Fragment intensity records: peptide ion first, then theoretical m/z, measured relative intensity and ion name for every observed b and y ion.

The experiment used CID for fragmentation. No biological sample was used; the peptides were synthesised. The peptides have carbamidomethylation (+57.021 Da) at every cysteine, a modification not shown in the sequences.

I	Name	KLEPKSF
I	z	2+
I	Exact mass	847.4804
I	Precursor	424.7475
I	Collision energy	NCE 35
166.086=38 = y1;
234.644=27 = b4++;
239.637=1 = y4++;
242.186=12 = b2;
253.118=51 = y2;
298.692=4 = b5++;
304.158=2 = y5++;
342.208=25 = b6++;
360.700=4 = y6++;
371.229=42 = b3;
381.213=9 = y3;
468.282=4 = b4;
478.266=100 = y4;
596.377=90 = b5;
607.309=83 = y5;
683.409=15 = b6;
720.393=71 = y6

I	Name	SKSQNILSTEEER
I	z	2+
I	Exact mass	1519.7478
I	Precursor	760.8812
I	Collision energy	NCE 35
216.134=2 = b2;
303.166=1 = b3;
304.162=5 = y2;
329.680=1 = b6++;
375.667=1 = y6++;
386.222=4 = b7++;
429.738=17 = b8++;
431.225=8 = b4;
433.204=7 = y3;
480.261=3 = b9++;
488.751=4 = y8++;
544.783=4 = b10++;
545.268=9 = b5;
562.247=12 = y4;
609.802=9 = y10++;
653.318=3 = y11++;
658.352=20 = b6;
663.294=20 = y5;
717.365=20 = y12++;
750.326=56 = y6;
771.436=7 = b7;
858.468=5 = b8;
863.411=100 = y7;
959.516=3 = b9;
976.495=27 = y8;
1088.558=6 = b10;
1090.537=30 = y9;
1217.601=7 = b11;
1218.596=16 = y10;
1305.628=60 = y11;
1346.643=7 = b12

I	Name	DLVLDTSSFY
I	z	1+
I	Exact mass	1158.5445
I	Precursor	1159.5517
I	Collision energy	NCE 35
328.187=2 = b3;
441.271=2 = b4;
604.261=4 = y5;
657.345=28 = b6;
719.288=8 = y6;
744.377=18 = b7;
831.409=24 = b8;
832.372=16 = y7;
931.441=10 = y8;
978.478=100 = b9

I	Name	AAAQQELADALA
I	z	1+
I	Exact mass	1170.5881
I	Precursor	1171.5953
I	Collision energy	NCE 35
712.362=5 = b7;
783.400=9 = b8;
898.427=12 = b9;
958.484=1 = y9;
969.464=43 = b10;
1082.548=100 = b11